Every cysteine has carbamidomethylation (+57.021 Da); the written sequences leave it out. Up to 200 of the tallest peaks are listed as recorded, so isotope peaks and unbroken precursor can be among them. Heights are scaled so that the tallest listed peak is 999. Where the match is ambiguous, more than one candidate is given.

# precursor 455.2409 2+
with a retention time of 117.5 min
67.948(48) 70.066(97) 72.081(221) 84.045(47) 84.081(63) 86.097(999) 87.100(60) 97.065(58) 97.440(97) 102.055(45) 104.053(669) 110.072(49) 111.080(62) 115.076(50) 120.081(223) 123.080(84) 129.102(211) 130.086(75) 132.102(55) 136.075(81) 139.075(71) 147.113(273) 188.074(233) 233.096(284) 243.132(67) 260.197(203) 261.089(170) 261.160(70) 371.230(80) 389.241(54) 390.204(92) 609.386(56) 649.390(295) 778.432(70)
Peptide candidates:
#1 MEFLELK, very strong, 99%
Chemical formula: C42H68N8O12S | Monoisotopic mass: 908.4677 Da | Explained intensity: 76% | Cleavages seen: 5 of 6 | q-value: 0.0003 | Taxon: Mus musculus | Stretches of unproven order: F3-L4
Assigned peaks: y1 +K at 147.11, y2 +L at 260.20, y3 +E at 389.24, y5 +FL at 649.39, y6 +E at 778.43, b2 +ME at 261.09, y1-H2O at 129.10, y1-NH3 at 130.09, y3-H2O at 371.23, a2 at 233.10, internal-LE at 243.13, internal-FL at 261.16, internal-EFL at 390.20, immonium E-H2O at 84.05, immonium K-NH3 at 84.08, immonium L/I at 86.10, immonium E at 102.06, immonium M at 104.05, immonium F at 120.08, immonium L/I+i at 87.10

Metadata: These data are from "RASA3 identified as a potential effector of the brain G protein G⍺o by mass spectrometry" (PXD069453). This sample is of Mus musculus origin. Recorded for this sample: material: whole brain lysate immunoprecipitate; treatment: control IgG IP; extract: gel plug in-gel tryptic digest. The protein sample was treated with trypsin for digestion. Source instrument: Q Exactive Plus.